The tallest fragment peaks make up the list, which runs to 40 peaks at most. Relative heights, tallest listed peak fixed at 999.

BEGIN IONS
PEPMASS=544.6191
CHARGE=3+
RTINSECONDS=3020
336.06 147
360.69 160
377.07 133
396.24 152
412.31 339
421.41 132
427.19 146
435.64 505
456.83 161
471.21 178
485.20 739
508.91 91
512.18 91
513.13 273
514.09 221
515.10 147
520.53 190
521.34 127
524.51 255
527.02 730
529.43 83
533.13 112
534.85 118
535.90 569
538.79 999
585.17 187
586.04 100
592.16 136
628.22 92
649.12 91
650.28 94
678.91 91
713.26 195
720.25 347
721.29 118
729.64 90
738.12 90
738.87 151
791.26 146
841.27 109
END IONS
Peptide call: [TMTpro]-ATDGAAQQAHTTR
Probability correct: 0.99
Modifications: a TMTpro tag on the N-terminus | Molecular formula: C60[13C]7H111N21[15N]2O24 | Calculated mass: 1630.8348 Da | Mass error: +0.4 ppm | Backbone bonds with an ion: 7 of 12 | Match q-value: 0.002 | Precursor neutral mass: 1630.835 Da | Peptide ends: one end was not made by the enzyme | Order taken from the database: A1-D3, G4-A5, A9-H10, T12-R13
Ions assigned: 377.07 [y3], 396.24 [b6^2+], 421.41 [y7^2+], 456.83 [y8^2+], 538.79 [precursor-18^3+], 585.17 [y5], 592.16 [b3], 628.22 [b10^2+], 678.91 [b11^2+], 713.26 [y6], 720.25 [b5], 721.29 [b5 isotope], 791.26 [b6], 841.27 [y7]

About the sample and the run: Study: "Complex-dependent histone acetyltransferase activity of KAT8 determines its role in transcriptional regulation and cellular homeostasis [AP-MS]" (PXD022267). The sample material stems from Homo sapiens. Sample details: strain: THP-1; material: cells, anti-FLAG immunoprecipitate; treatment: anti-FLAG pull-down; mixed bait: parental, FLAG-KANSL2, FLAG-KANSL3, FLAG-KAT8. The enzyme used for digestion was trypsin. MS instrument: Orbitrap Fusion Lumos | fragmentation: CID. Fragments were measured at unit resolution, so match them within 0.5 m/z.